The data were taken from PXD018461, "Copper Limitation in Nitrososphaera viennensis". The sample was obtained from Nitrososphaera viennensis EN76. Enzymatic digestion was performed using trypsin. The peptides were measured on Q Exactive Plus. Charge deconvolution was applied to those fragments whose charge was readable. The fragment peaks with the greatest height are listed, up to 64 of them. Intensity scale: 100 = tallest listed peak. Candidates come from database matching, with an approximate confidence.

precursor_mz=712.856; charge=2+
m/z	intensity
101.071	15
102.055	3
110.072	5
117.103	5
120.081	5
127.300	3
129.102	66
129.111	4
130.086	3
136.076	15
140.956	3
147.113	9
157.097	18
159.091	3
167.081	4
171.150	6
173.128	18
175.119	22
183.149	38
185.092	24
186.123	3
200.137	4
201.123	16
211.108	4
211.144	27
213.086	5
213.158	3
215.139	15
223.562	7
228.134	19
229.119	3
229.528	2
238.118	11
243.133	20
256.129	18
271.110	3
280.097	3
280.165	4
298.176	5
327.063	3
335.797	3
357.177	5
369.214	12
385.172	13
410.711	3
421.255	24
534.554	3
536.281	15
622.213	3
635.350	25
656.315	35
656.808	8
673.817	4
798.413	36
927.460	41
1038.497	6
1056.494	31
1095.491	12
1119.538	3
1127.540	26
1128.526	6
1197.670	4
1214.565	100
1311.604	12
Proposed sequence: LPSAEEYVDFVR
Reliability: 99%
Other candidates: none in contention
PTMs: none
Chemical formula: C65H97N15O21
Matched intensity: 65%
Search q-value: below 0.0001
Organism: Nitrososphaera viennensis
Precursor neutral mass: 1423.697 Da
Residues the ladder does not order: F10-V11
Fragment annotation: 102.06 imm. E | 120.08 imm. F | 136.08 imm. Y | 157.10 PS-CO internal | 167.08 PS-H2O internal | 175.12 y1 | 183.15 a2 | 185.09 PS internal | 211.14 b2 | 238.12 PSA-H2O internal | 256.13 PSA internal | 280.17 b3-H2O | 298.18 b3 | 369.21 b4 | 385.17 PSAE internal | 421.26 y3 | 536.28 y4 | 635.35 y5 | 656.32 y11(2+) | 798.41 y6 | 927.46 y7 | 1038.50 y8-H2O | 1056.49 y8 | 1127.54 y9 | 1214.57 y10 | 1311.60 y11